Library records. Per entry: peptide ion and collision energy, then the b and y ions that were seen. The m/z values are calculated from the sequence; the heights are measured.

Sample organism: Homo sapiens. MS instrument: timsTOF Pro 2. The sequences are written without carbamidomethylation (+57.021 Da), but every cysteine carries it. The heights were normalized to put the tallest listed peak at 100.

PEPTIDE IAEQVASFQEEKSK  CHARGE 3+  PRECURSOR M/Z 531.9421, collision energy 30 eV
[362.240,33] [y3+] | [442.230,31] [b4+] | [448.230,47] [y7++] | [491.282,55] [y4+] |
[527.264,60] [y9++] | [541.298,38] [b5+] | [576.798,43] [y10++] | [620.325,61] [y5+] |
[705.349,55] [y12++] | [740.868,100] [y13++] | [748.384,42] [y6+] | [895.452,5] [y7+] |
[974.494,43] [b9+] | [982.484,43] [y8+] | [1053.521,32] [y9+] | [1152.589,38] [y10+] |
[1280.648,17] [y11+]

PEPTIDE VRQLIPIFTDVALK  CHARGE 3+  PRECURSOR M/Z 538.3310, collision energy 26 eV
[354.232,100] [b6++] | [384.235,21] [b3+] | [397.226,36] [y7++] | [430.302,38] [y4+] |
[497.319,48] [b4+] | [502.295,22] [y9++] | [592.345,50] [b10++] | [610.404,35] [b5+] |
[646.377,18] [y6+] | [793.445,15] [y7+] | [820.540,32] [b7+] | [906.529,37] [y8+] |
[1003.582,15] [y9+] | [1353.789,11] [b12+]

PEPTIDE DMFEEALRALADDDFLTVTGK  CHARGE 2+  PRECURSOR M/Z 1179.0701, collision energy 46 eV
[305.182,55] [y3+] | [505.298,65] [y5+] | [618.382,53] [y6+] | [765.451,64] [y7+] |
[880.477,68] [y8+] | [995.504,34] [y9+] | [1110.531,100] [y10+] | [1176.572,41] [b10+] |
[1181.568,39] [y11+] | [1362.636,50] [b12+]

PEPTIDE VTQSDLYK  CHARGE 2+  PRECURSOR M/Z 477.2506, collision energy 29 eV
[310.176,51] [y2+] | [329.182,42] [b3+] | [416.214,25] [b4+] | [423.260,52] [y3+] |
[538.287,29] [y4+] | [625.319,100] [y5+] | [753.378,43] [y6+] | [854.425,30] [y7+]

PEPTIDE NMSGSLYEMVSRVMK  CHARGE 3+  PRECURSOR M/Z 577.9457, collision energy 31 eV
[246.091,21] [b2+] | [278.153,21] [y2+] | [360.215,28] [y6++] | [377.222,25] [y3+] |
[425.736,22] [y7++] | [490.257,4] [y8++] | [533.323,26] [y4+] | [571.788,54] [y9++] |
[590.260,15] [b6+] | [620.355,58] [y5+] | [628.331,24] [y10++] | [671.846,35] [y11++] |
[700.357,100] [y12++] | [719.423,13] [y6+] | [743.873,39] [y13++] | [753.324,18] [b7+] |
[809.393,31] [y14++] | [850.464,17] [y7+] | [882.366,10] [b8+] | [979.506,13] [y8+] |
[1013.407,15] [b9+] | [1142.570,16] [y9+] | [1255.654,4] [y10+] | [1342.686,8] [y11+]

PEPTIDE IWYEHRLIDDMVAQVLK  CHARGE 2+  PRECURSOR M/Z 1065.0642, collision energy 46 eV
[359.265,100] [y3+] | [487.324,18] [y4+] | [558.361,82] [y5+] | [885.437,45] [b6+] |
[903.497,64] [y8+] | [1111.605,34] [b8+] | [1131.608,23] [y10+] | [1226.632,74] [b9+]

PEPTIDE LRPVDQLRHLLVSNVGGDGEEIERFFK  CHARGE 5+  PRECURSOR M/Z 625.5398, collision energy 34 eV
[270.192,22] [b2+] | [294.181,13] [y2+] | [441.250,15] [y3+] | [466.314,28] [b4+] |
[484.764,20] [y7++] | [549.285,23] [y8++] | [558.325,35] [b9++] | [577.796,31] [y9++] |
[581.341,14] [b5+] | [597.351,36] [y4+] | [614.867,100] [b10++] | [635.309,15] [y10++] |
[663.820,42] [y11++] | [671.409,31] [b11++] | [692.331,77] [y12++] | [709.399,17] [b6+] |
[720.944,54] [b12++] | [726.393,23] [y5+] | [741.865,29] [y13++] | [764.460,28] [b13++] |
[798.886,4] [y14++] | [821.481,56] [b14++] | [822.483,21] [b7+] | [839.477,37] [y6+] |
[842.402,16] [y15++] | [871.015,18] [b15++] | [968.520,11] [y7+] | [1097.563,20] [y8+] |
[1154.584,16] [y9+] | [1228.727,19] [b10+] | [1326.632,5] [y11+] | [1383.654,9] [y12+]